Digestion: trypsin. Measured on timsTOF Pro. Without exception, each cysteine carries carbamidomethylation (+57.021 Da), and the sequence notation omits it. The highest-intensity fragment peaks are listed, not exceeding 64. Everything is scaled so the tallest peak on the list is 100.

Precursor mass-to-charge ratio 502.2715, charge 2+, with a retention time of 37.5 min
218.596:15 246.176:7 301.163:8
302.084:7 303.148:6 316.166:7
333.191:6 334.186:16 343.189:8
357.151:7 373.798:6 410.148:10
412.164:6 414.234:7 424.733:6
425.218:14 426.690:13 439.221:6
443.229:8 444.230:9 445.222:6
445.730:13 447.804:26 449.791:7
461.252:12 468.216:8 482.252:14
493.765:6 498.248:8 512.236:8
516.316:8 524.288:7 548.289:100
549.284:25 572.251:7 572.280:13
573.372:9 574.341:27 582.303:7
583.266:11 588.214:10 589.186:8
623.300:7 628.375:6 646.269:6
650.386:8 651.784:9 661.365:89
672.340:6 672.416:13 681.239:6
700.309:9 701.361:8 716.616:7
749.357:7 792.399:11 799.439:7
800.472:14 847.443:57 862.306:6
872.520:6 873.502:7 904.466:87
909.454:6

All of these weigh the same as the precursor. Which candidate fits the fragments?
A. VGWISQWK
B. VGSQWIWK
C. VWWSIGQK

A fits best.

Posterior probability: 0.99
Interpreted peaks:
316.17: y2-NH3
333.19: y2
461.25: y3
661.37: y5
847.44: y6
904.47: y7